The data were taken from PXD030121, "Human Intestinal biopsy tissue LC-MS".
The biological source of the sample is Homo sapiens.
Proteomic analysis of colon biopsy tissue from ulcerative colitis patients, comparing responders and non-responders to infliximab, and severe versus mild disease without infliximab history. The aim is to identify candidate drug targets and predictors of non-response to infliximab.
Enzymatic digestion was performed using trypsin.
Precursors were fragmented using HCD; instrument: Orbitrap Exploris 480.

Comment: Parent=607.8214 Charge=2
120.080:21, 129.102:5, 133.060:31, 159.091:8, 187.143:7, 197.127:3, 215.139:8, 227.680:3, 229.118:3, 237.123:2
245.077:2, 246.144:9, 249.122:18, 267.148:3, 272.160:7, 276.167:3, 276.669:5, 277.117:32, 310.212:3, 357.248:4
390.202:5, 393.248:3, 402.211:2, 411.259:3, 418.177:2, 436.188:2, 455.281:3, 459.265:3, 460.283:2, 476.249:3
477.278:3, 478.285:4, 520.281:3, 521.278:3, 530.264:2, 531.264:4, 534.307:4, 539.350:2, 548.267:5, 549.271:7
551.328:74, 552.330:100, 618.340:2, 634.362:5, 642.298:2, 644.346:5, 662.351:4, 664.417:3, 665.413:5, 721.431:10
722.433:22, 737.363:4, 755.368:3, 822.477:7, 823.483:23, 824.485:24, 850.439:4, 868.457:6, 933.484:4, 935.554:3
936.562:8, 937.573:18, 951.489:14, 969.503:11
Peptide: EDWKPVLTIN
Match confidence: 0.99
Modifications: none; Monoisotopic mass: 1213.6343 Da; Matched intensity: 18%; Cleavages seen: 5 of 9; Protein: NEDD8-conjugating enzyme Ubc12 (UBE2M, P61081); Residues: 117-126; Species: Homo sapiens; Measured neutral mass: 1213.628 Da; Specificity: one end was not made by the enzyme; Stretches of unproven order: E1-D2, W3-V6
Assigned peaks:
y1	133.06
immonium W	159.09
y2-17	229.12
b2	245.08
y2	246.14
y4	460.28
b8-18^2	476.25
y8-17^2	477.28
y9-18^2	534.31
b6-18	737.36
b6	755.37
b7-18	850.44
b7	868.46
b8-18	951.49
b8	969.50